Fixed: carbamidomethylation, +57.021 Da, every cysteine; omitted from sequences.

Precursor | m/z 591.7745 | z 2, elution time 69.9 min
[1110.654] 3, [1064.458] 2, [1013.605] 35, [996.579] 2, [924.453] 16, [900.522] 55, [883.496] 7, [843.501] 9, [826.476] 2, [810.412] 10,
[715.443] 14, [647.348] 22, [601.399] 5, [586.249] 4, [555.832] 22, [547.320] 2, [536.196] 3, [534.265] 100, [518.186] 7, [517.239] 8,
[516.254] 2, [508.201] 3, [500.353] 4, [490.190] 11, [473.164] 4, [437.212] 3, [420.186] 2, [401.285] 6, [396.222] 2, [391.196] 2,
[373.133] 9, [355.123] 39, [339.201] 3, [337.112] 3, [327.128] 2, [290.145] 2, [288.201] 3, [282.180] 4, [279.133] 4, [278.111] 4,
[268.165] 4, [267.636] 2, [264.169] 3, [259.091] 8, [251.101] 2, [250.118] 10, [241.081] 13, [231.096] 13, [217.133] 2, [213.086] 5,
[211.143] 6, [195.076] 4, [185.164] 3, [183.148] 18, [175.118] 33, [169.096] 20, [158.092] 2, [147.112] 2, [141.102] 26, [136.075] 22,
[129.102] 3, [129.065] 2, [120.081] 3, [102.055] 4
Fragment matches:
  175.12 y1
  290.15 y2
  437.21 y3
  534.27 y4
  267.64 y4++
  647.35 y5
  810.41 y6
  924.45 y7
  259.09 b2
  373.13 b3
  536.20 b4
  158.09 y1-NH3
  420.19 y3-NH3
  516.25 y4-H2O
  517.24 y4-NH3
  241.08 b2-H2O
  355.12 b3-H2O
  518.19 b4-H2O
  102.06 a1
  231.10 a2
  508.20 a4
  183.15 int IP-CO
  211.14 int IP
  250.12 int NY-CO
  278.11 int NY
  391.20 int NYI
  120.08 imm. F
  136.08 imm. Y
Best match: EENYIPFDR
Confidence in the match: 0.99
Other possibilities: nothing close
PTMs: none
Chemical formula: C53H75N13O18
Monoisotopic mass: 1181.5353 Da
Explained intensity: 56%
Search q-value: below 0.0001
Protein match: Omega-6 fatty acid desaturase, chloroplastic (FAD6, P46312)
Protein positions: 419-427
Neutral mass: 1181.534 Da
Likely also present: APLGQNTVLLR [z=2] - b2 169.10, b3 282.18, y2 288.20, b4 339.20, y3 401.29, y4 500.35, y5 601.40, y6 715.44, y7 843.50, y8 900.52, y9 1013.61, y10 1110.65

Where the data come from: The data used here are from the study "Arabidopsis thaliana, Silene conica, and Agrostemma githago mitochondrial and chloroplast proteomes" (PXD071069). Experimental condition: organism: Arabidopsis thaliana; strain: Col-0; material: purified chloroplasts from rosette leaves; time: about 9 weeks after sowing; medium: potting mix, short day (10 h light); extract: PreOmics iST lysis, S-trap tryptic digest. Proteolytic enzyme: trypsin. Instrument used: Q Exactive HF. Fragmentation used: HCD.